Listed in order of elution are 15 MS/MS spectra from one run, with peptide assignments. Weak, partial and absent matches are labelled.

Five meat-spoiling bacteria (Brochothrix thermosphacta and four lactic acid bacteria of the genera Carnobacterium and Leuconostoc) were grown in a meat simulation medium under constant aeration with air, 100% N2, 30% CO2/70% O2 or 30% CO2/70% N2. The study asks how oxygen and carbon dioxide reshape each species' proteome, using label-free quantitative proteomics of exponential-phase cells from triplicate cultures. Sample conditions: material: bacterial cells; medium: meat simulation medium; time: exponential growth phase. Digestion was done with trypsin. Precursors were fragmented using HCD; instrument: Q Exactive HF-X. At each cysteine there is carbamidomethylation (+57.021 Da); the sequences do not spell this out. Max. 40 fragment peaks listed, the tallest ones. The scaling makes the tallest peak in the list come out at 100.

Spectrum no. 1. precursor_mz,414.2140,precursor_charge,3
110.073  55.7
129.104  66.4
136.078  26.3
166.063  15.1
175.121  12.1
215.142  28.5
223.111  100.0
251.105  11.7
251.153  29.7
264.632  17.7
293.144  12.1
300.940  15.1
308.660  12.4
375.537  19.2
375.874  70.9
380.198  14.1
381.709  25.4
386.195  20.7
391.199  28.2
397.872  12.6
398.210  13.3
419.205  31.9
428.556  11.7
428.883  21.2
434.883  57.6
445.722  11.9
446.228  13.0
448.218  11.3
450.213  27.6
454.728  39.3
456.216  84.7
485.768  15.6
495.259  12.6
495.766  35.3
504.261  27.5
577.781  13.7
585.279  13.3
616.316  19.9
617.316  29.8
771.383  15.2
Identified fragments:
| m/z | ion |
|---|---|
| 381.709 | y6^2 |
| 446.228 | y7^2 +E |
| 495.766 | y8^2 +V |
| 251.105 | b2 +SY |
| 129.104 | y1-H2O |
| 223.111 | a2 |
| 380.198 | int EHL |
| 110.073 | imm. H |
| 136.078 | imm. Y |
Candidates, best first: {"SYVEHLNHNK": 0.90}
PTMs: none
Theoretical neutral mass: 1239.5996 Da
Precursor mass error: +16.5 ppm
Order not fixed by the main ion series: S1-Y2, H5-K10

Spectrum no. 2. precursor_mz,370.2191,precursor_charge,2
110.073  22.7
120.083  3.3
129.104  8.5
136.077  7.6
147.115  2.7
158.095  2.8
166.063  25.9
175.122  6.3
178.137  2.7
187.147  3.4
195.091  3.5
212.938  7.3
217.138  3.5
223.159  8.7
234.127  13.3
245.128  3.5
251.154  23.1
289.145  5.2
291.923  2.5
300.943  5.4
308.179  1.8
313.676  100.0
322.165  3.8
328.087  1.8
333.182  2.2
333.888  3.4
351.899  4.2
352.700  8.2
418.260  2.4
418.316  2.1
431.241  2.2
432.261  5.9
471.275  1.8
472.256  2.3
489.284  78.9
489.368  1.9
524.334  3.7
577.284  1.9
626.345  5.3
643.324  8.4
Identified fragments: no assignments
Candidates, best first: no confident match

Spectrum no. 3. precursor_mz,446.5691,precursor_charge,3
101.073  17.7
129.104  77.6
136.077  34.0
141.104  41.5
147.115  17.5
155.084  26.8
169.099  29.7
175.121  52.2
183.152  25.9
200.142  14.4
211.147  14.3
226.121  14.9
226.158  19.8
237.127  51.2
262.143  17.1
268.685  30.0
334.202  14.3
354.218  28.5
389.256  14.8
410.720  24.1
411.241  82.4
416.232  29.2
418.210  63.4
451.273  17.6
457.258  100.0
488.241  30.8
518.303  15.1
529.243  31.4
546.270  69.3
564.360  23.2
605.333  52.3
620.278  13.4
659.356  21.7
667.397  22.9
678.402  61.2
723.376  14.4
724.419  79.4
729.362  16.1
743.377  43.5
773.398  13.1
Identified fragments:
| m/z | ion |
|---|---|
| 175.121 | y1 +R |
| 389.256 | y3 +TI |
| 518.303 | y4 +E |
| 605.333 | y5 +S |
| 620.278 | b5 |
| 101.073 | imm. Q |
Candidates, best first: {"M[+15.9949]KSEQISETIR": 0.90}
PTMs: oxidation on M1
Theoretical neutral mass: 1336.6657 Da
Precursor mass error: +14.8 ppm
Source protein: UPF0210 protein RAK27_07590 (RAK27_07590, A0AAW9K5K6)
Organism: Carnobacterium maltaromaticum
Order not fixed by the main ion series: M1-Q5, T9-I10

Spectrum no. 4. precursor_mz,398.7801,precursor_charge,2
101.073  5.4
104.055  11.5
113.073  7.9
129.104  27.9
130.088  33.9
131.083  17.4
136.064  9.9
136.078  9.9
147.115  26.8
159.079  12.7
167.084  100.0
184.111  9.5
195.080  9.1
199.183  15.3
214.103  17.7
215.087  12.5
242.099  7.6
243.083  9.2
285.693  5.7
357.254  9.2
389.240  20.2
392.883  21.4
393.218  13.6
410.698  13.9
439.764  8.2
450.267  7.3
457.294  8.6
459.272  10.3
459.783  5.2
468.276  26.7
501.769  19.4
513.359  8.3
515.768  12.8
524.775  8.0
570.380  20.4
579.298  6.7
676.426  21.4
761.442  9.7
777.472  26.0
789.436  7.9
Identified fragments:
| m/z | ion |
|---|---|
| 457.294 | y4 |
| 570.380 | y5 +L |
| 285.693 | y5^2 |
| 199.183 | a2 |
Candidates, best first: {"LILGKPR": 0.35}

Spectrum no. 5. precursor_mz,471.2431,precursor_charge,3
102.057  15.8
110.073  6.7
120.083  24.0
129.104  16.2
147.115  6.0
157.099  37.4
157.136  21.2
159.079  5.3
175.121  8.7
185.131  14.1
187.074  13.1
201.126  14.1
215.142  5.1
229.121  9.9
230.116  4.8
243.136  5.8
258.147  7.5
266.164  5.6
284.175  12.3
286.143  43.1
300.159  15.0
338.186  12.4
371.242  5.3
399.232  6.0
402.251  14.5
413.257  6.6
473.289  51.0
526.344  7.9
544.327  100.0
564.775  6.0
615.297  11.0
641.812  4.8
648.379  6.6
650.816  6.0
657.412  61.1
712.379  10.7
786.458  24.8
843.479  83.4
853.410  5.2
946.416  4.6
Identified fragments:
| m/z | ion |
|---|---|
| 175.121 | y1 +R |
| 338.186 | y2 +Y |
| 413.257 | b4 |
| 526.344 | b5 +L |
| 120.083 | imm. F |
Candidates, best first: {"KGQVLFDNGDYR": 0.90}
PTMs: none
Theoretical neutral mass: 1410.6892 Da
Precursor mass error: +12.9 ppm
Source protein: Crp/Fnr family transcriptional regulator (RAK27_03300, A0AAW9JQV1)
Organism: Carnobacterium maltaromaticum
Order not fixed by the main ion series: K1-V4, F6-D10

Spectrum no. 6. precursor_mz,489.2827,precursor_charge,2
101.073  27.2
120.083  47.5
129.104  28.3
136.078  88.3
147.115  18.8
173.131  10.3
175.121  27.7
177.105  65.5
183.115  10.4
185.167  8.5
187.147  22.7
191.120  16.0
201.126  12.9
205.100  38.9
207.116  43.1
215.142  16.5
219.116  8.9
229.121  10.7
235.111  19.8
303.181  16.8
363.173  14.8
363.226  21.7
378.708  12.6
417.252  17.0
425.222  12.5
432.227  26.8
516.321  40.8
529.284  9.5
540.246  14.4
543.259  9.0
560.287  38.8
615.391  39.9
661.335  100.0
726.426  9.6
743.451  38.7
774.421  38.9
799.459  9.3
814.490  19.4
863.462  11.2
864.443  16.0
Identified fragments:
| m/z | ion |
|---|---|
| 175.121 | y1 +R |
| 417.252 | y3 +LE |
| 516.321 | y4 +V |
| 615.391 | y5 +V |
| 743.451 | y6 +Q |
| 814.490 | y7 +A |
| 235.111 | b2 +YA |
| 363.173 | b3 +Q |
| 726.426 | y6-NH3 |
| 363.226 | y6-H2O^2 |
| 207.116 | a2 |
| 101.073 | imm. Q |
| 136.078 | imm. Y |
Candidates, best first: {"YAQVVLER": 0.99}
PTMs: none
Theoretical neutral mass: 976.5342 Da
Precursor mass error: +17.0 ppm
Source protein: 6-phospho-beta-glucosidase (RAK27_02795, A0AAW9JQ21)
Organism: Carnobacterium maltaromaticum
Order not fixed by the main ion series: L6-E7

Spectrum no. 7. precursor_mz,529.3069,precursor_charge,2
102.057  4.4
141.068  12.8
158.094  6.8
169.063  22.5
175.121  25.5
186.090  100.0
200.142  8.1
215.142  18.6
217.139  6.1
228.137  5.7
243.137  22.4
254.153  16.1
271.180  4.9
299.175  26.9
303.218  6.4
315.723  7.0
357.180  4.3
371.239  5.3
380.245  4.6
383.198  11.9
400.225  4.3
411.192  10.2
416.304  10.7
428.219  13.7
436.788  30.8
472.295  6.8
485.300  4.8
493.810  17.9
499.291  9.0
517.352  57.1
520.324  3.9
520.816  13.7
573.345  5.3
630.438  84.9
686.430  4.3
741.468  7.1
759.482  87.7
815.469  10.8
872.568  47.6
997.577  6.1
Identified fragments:
| m/z | ion |
|---|---|
| 175.121 | y1 +R |
| 472.295 | y4 +PTV |
| 573.345 | y5 +T |
| 686.430 | y6 +L |
| 815.469 | y7 +E |
| 243.137 | b2 +IE |
| 158.094 | y1-NH3 |
| 228.137 | y4-NH3^2 |
| 215.142 | a2 |
| 102.057 | imm. E |
Candidates, best first: {"IEELTPTVR": 0.90}
PTMs: none
Theoretical neutral mass: 1056.5815 Da
Precursor mass error: +16.7 ppm
Source protein: Carbohydrate deacetylase (chbG, A0AAW9JZV3)
Organism: Carnobacterium maltaromaticum
Order not fixed by the main ion series: I1-E2, P6-V8
Probably co-isolated: ANLEITLKR/2 at m/z 529.33, with b2 186.090, b3 299.175, y2 303.218, y3 416.304, b4 428.219, y4 517.352, y5 630.438, y6 759.482, y7 872.568

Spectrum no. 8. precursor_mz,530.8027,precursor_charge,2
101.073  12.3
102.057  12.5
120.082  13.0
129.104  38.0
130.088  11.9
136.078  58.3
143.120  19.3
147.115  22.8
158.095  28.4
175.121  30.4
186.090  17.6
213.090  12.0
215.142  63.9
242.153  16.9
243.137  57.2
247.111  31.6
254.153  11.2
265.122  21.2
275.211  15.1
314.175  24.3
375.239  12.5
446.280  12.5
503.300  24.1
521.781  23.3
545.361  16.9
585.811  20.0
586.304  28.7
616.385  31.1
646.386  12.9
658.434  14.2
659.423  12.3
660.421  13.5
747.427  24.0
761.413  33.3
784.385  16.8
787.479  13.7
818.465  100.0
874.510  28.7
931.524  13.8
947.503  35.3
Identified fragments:
| m/z | ion |
|---|---|
| 175.121 | y1 +R |
| 375.239 | y3 +TV |
| 503.300 | y4 +Q |
| 616.385 | y5 +I |
| 747.427 | y6 +M |
| 818.465 | y7 +A |
| 947.503 | y8 +E |
| 243.137 | b2 +IE |
| 314.175 | b3 +A |
| 158.095 | y1-NH3 |
| 215.142 | a2 |
| 242.153 | int IQ |
| 101.073 | imm. Q |
| 102.057 | imm. E |
Candidates, best first: {"IEAMIQTVR": 0.99}
PTMs: none
Theoretical neutral mass: 1059.5747 Da
Precursor mass error: +15.2 ppm
Source protein: Methionine gamma-lyase family protein (RAK27_06220, A0AAW9K4E8)
Organism: Carnobacterium maltaromaticum
Order not fixed by the main ion series: T7-V8
Probably co-isolated: NASEIVALSR/2 at m/z 530.30, with b2 186.090, y4 446.280, y6 658.434, y7 787.479, y8 874.510

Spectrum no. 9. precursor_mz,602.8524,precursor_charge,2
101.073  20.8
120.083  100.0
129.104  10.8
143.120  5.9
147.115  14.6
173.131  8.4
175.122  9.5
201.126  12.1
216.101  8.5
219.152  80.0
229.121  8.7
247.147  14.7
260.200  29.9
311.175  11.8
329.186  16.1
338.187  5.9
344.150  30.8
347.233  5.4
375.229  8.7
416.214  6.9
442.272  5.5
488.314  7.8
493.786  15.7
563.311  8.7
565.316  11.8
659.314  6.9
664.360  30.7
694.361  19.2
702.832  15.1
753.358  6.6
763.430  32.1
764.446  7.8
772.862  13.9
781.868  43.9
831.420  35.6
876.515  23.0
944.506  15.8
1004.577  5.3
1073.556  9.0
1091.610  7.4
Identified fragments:
| m/z | ion |
|---|---|
| 147.115 | y1 +K |
| 260.200 | y2 +L |
| 347.233 | y3 +S |
| 563.311 | y5 +SE |
| 664.360 | y6 +T |
| 763.430 | y7 +V |
| 876.515 | y8 +L |
| 1004.577 | y9 +Q |
| 1091.610 | y10 +S |
| 201.126 | b2 +LS |
| 329.186 | b3 +Q |
| 442.272 | b4 +L |
| 129.104 | y1-H2O |
| 493.786 | y9-H2O^2 |
| 311.175 | b3-H2O |
| 173.131 | a2 |
| 101.073 | imm. Q |
Candidates, best first: {"LSQLVTSESLK": 0.99}
PTMs: none
Theoretical neutral mass: 1203.6711 Da
Precursor mass error: +15.9 ppm
Source protein: Penicillin-binding transpeptidase domain-containing protein (RAK27_00965, A0AAW9JLF4)
Organism: Carnobacterium maltaromaticum
Order not fixed by the main ion series: S7-E8
Probably co-isolated: FVGTSDEELHENLYR/3 at m/z 603.63, with y1 175.122, b2 247.147, y2 338.187, y4 565.316, y5 694.361, y6 831.420, y7 944.506, y8 1073.556

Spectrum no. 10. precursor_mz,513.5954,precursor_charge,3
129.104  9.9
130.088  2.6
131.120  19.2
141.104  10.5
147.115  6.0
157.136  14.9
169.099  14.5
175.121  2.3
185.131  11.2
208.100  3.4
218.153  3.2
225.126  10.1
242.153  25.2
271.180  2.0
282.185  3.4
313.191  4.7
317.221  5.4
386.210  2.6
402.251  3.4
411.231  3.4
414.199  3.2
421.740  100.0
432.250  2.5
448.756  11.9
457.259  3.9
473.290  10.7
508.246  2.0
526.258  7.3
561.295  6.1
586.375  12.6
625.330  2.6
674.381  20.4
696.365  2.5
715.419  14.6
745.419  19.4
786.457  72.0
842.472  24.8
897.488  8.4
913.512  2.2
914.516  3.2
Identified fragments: no assignments
Candidates, best first: not identified

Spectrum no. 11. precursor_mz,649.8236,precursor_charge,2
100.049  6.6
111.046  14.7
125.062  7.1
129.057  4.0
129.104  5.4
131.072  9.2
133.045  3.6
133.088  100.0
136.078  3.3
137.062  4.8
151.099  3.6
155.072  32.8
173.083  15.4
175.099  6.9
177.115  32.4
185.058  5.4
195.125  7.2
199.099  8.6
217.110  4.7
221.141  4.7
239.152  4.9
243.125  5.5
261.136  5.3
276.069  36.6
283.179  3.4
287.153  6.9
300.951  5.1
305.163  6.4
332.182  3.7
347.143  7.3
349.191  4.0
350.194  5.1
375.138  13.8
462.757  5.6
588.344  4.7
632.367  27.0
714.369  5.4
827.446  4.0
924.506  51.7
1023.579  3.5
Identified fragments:
| m/z | ion |
|---|---|
| 714.369 | y5 |
| 827.446 | y6 +L |
| 924.506 | y7 +P |
| 462.757 | y7^2 |
| 1023.579 | y8 +V |
| 276.069 | b2 +CD |
| 375.138 | b3 +V |
| 305.163 | y2-NH3 |
| 133.045 | a1 |
| 347.143 | a3 |
| 136.078 | imm. Y |
Candidates, best first: {"CDVPLQTYFR": 0.90}
PTMs: only the fixed ones
Theoretical neutral mass: 1297.6125 Da
Precursor mass error: +15.5 ppm
Order not fixed by the main ion series: C1-D2, Q6-R10

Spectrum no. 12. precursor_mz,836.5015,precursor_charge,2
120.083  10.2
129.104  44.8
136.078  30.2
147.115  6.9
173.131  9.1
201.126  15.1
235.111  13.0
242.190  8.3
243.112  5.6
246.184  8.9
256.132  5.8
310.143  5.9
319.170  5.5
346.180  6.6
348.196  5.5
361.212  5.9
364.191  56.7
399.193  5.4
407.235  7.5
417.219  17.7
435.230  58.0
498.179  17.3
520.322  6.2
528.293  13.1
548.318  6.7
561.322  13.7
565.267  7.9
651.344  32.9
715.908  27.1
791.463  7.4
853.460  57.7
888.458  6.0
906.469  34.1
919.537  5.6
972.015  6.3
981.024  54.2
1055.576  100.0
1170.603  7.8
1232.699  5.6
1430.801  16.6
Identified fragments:
| m/z | ion |
|---|---|
| 147.115 | y1 +K |
| 246.184 | y2 +V |
| 361.212 | y3 +D |
| 919.537 | y8 |
| 1232.699 | y11 +AEL |
| 1430.801 | y13 +PT |
| 715.908 | y13^2 |
| 242.190 | b2 +LK |
| 129.104 | y1-H2O |
| 120.083 | imm. F |
Candidates, best first: {"LKPTAELQAFLVDVK": 0.90}
PTMs: none
Theoretical neutral mass: 1670.9607 Da
Precursor mass error: +16.6 ppm
Source protein: tRNA uridine 5-carboxymethylaminomethyl modification enzyme MnmG (mnmG, A0AAW9JS94)
Organism: Carnobacterium maltaromaticum
Order not fixed by the main ion series: L1-K2, P3-T4, A5-L7, Q8-V12

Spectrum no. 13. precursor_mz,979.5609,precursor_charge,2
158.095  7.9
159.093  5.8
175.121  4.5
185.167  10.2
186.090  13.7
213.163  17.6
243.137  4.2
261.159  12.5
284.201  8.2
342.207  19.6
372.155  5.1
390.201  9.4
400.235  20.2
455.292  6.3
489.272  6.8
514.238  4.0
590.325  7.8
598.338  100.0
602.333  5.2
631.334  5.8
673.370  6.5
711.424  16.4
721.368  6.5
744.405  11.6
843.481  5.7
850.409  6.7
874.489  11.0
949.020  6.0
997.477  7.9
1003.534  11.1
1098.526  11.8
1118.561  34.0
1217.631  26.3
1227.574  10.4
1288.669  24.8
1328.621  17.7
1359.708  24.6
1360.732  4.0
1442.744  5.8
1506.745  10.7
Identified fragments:
| m/z | ion |
|---|---|
| 1360.732 | y13 |
| 284.201 | b3 +IGI |
Candidates, best first: {"IGIVGASGTGIQEVSTIIDK": 0.55, "IGIVGASGTGIQEVSTLIDK": 0.05}

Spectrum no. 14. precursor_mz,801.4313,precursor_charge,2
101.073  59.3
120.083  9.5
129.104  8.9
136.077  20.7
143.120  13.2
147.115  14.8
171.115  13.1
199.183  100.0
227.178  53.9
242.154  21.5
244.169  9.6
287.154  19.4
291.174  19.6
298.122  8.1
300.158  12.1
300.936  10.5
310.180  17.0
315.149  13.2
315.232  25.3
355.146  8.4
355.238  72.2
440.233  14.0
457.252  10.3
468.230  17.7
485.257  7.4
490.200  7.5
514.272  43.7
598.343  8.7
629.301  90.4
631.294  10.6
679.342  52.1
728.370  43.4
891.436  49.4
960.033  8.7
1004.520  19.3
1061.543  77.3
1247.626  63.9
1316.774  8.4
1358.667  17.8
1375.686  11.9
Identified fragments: no assignments
Candidates, best first: unknown

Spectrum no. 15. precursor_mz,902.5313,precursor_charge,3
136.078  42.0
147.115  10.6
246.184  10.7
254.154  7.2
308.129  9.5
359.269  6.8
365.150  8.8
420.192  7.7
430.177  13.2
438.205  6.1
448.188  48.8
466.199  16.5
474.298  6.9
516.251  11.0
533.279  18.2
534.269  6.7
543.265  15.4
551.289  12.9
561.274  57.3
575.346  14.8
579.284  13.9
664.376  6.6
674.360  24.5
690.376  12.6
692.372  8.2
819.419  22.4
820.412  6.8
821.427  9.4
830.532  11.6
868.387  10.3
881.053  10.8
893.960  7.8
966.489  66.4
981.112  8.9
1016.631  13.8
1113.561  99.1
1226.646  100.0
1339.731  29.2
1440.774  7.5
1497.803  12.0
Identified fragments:
| m/z | ion |
|---|---|
| 147.115 | y1 +K |
| 830.532 | y15^2 |
| 881.053 | y16^2 +T |
| 981.112 | y18^2 +TV |
| 1016.631 | y19^2 +A |
Candidates, best first: {"MSIQDVATVTPQQLINIRPVVAAIK": 0.60}
Probably co-isolated: SGYGTILFFEDTDIVK/2 at m/z 902.97, with y2 246.184, b3 308.129, y3 359.269, b4 365.150, b5 466.199, y4 474.298, y5 575.346, b6 579.284, y6 690.376, b7 692.372, y7 819.419, y8 966.489, y9 1113.561, y10 1226.646, y11 1339.731, y12 1440.774, y13 1497.803